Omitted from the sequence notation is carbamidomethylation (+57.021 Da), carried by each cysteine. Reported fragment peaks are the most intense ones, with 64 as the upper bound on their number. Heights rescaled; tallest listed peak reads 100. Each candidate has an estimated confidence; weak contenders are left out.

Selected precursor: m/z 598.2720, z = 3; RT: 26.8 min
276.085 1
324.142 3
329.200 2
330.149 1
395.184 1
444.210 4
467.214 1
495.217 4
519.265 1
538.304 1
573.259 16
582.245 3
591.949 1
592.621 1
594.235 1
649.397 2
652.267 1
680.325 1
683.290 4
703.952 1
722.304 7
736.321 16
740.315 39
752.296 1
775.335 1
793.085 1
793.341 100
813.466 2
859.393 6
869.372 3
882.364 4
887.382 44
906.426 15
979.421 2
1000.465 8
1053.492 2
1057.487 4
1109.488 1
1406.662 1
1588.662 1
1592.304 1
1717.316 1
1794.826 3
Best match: HDEISTGFIGYEDGPR
Confidence in the match: very high, 99%
PTMs: none | Chemical formula: C78H113N21O28 | Monoisotopic mass: 1791.8064 Da | Explained intensity: 86% | Bond coverage: 8 of 15 | From protein: PH domain-containing protein (PDIGIT_LOCUS9744, A0A9W4UIK5) | Residues: 956-971 | Measured neutral mass: 1791.794 Da | Residues the ladder does not order: H1-I4, E12-R16
Annotation:
b4	495.217
y5	573.259
b5	582.245
b6	683.290
b7-H2O	722.304
y6	736.321
b7	740.315
y7-H2O	775.335
y7	793.341
a8	859.393
b8-H2O	869.372
b8	887.382
y8	906.426
b9	1000.465
y9	1053.492
b10	1057.487

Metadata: The sample is from Periconia digitata. Proteolysis: trypsin. Recorded on timsTOF Pro.